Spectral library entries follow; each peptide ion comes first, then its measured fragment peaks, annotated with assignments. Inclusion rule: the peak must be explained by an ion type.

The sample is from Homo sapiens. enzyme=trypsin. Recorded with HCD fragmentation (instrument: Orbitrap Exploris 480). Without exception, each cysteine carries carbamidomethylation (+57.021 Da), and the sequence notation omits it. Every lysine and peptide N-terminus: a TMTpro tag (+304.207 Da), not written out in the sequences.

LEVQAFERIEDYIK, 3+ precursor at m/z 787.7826
451.320:100 [y1] 120.081:62 [Imm-F] 305.215:59 [tag ion] 418.298:49 [b1] 547.341:46 [b2] 817.939:43 [b11^2]
136.076:42 [Imm-Y] 727.468:38 [y3] 774.468:26 [b4] 646.410:24 [b3] 845.505:24 [b5] 564.404:22 [y2]
390.303:21 [a1] 1084.613:15 [y6] 899.464:11 [b12^2] 1634.875:10 [b11] 842.494:10 [y4] 971.535:8 [y5]
Estimated probability: 99%

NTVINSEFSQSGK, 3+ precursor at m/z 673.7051
619.373:100 [b3] 120.081:60 [Imm-F] 595.373:58 [y3] 520.305:54 [b2] 732.457:54 [b4] 508.341:53 [y2]
451.320:23 [y1] 305.214:19 [tag ion] 846.500:18 [b5] 1062.575:17 [b7] 810.464:16 [y5] 419.257:15 [b1]
591.378:14 [a3] 199.071:12 [SE-H2O internal] 228.134:11 [IN internal] 216.098:10 [SQ internal] 706.406:10 [y4-NH3] 184.072:10 [NS-H2O internal]
202.082:9 [NS internal] 601.363:9 [b3-H2O] 723.433:9 [y4] 217.082:8 [SE internal] 915.521:8 [b6-H2O] 502.294:7 [b2-H2O]
933.532:7 [b6] 313.114:7 [NSE-H2O internal] 235.108:6 [FS internal] 353.214:5 [y4-H2O^2] 704.463:5 [a4] 207.113:5 [FS-CO internal]
957.533:5 [y6] 492.310:4 [a2] 189.087:4 [SE-CO internal] 577.363:4 [y3-H2O] 1034.580:4 [a7] 331.125:4 [NSE internal]
1045.556:4 [b7-NH3]
Estimated probability: 99%

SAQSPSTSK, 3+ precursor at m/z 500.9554
538.352:100 [y2] 451.320:71 [y1] 591.342:52 [b3] 463.283:46 [b2] 678.374:36 [b4] 305.214:33 [tag ion]
392.246:28 [b1] 726.432:25 [y4] 639.399:22 [y3] 660.364:18 [b4-H2O] 563.348:12 [a3] 650.379:12 [a4]
823.485:8 [y5] 435.288:7 [a2] 269.680:5 [y2^2] 445.273:5 [b2-H2O]
Estimated probability: 99%

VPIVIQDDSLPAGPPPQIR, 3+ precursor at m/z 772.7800
404.283:100 [b1] 932.531:96 [y9] 713.488:66 [b4] 614.420:49 [b3] 764.441:29 [y7] 305.214:28 [tag ion]
175.119:28 [y1] 707.420:25 [y6] 826.572:21 [b5] 513.314:20 [y4] 835.479:17 [y8] 376.288:16 [a1]
610.367:14 [y5] 226.119:14 [PAG internal] 354.214:8 [y6^2] 593.341:8 [y5-NH3] 310.213:7 [PIV internal]
Estimated probability: 99%